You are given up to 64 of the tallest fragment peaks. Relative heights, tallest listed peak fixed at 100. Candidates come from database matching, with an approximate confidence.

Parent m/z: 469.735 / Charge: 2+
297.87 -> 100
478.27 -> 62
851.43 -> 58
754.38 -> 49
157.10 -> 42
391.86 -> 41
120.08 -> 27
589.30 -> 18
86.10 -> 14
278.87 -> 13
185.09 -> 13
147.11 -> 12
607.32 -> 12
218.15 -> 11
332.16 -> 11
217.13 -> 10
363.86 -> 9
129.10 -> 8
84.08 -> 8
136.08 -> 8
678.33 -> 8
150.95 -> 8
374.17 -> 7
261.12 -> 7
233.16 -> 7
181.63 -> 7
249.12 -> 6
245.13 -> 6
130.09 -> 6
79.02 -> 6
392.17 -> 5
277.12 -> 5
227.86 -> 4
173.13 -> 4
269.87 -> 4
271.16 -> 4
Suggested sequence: SPFEPYAK, 0.99
Chemical formula: C45H63N9O13
Monoisotopic mass: 937.4545 Da
Intensity explained: 62%
Bond coverage: 6 of 7
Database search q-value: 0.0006
Protein match: Hemin-binding protein B (hbpB, Q73L11)
Species: Treponema denticola
Neutral mass: 937.455 Da
Peak labels:
- 84.08: imm. K-NH3
- 120.08: imm. F
- 129.10: y1-H2O
- 130.09: y1-NH3
- 136.08: imm. Y
- 147.11: y1
- 157.10: a2
- 185.09: b2
- 217.13: int PF-CO
- 218.15: y2
- 245.13: int PF
- 249.12: int FE-CO
- 261.12: int PY
- 277.12: int FE
- 332.16: b3
- 374.17: int PFE
- 478.27: y4
- 589.30: y5-H2O
- 607.32: y5
- 754.38: y6
- 851.43: y7

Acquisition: Digestion: trypsin. Instrument = LTQ Orbitrap. Fragment m/z values are singly charged equivalents where a charge could be assigned, and as recorded otherwise.